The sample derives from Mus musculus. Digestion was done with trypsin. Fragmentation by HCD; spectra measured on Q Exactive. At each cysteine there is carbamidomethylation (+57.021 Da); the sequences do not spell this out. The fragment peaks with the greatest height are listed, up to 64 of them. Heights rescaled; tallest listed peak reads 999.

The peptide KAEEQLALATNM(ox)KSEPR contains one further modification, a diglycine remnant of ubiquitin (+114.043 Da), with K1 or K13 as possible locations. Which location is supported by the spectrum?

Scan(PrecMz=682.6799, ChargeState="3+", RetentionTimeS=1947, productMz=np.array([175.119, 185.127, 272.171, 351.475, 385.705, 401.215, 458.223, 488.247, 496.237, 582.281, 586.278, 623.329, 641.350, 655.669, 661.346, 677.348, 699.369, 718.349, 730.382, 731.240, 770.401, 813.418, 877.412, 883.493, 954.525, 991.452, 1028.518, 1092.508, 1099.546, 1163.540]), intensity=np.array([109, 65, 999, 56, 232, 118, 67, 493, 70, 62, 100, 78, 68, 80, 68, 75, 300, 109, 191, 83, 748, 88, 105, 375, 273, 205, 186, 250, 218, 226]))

The peptide is KAEEQLALATNM(ox)K(gg)SEPR; the site is K13. Checked against b6 at 699.369, b7 at 770.401 and b8 at 883.493: K13 fits, no fit for K1.

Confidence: almost certain
Ions assigned: 175.12: y1, 185.13: internal LA, 272.17: y2, 385.71: b7++, 401.22: y3, 458.22: b4, 488.25: y4, 496.24: y7++, 582.28: y9++, 586.28: b5, 661.35: precursor-CH4SO+++, 699.37: b6, 730.38: y5, 770.40: b7, 813.42: y6-CH4SO, 877.41: y6, 883.49: b8, 954.53: b9, 991.45: y7, 1092.51: y8, 1099.55: y9-CH4SO, 1163.54: y9